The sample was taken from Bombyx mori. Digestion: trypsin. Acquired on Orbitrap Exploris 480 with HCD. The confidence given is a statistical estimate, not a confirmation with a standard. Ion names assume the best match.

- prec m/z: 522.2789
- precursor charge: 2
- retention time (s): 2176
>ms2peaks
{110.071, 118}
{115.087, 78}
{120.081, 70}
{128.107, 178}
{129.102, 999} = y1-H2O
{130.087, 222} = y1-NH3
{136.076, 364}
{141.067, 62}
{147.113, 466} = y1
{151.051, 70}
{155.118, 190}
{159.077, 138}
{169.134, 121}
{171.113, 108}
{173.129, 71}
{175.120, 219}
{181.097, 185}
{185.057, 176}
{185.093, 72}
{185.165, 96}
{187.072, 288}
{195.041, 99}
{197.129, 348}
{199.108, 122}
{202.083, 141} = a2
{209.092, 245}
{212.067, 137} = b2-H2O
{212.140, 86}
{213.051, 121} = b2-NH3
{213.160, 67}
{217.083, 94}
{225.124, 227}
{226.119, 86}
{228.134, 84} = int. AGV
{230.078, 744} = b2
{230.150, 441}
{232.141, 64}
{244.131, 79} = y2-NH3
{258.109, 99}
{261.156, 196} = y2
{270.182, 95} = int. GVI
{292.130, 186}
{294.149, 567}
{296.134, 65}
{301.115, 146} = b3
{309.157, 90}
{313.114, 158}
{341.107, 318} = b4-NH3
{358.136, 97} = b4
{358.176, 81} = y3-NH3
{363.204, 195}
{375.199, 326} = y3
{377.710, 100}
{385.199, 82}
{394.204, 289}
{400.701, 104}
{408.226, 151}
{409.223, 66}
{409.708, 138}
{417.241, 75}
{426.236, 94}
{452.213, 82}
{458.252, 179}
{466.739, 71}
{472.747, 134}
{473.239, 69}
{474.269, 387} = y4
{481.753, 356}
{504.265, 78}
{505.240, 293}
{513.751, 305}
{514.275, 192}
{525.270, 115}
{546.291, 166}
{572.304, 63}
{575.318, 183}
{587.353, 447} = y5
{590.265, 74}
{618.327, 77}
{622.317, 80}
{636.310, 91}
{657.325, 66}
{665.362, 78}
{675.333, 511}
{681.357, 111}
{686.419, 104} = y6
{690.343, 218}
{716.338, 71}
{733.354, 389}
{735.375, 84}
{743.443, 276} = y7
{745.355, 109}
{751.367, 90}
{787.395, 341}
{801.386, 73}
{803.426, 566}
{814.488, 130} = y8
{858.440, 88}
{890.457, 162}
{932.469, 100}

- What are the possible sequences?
  1. DNAGVIVNNK (prob. 0.99)

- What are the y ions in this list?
  y1, y2, y3, y4, y5, y6, y7 and y8.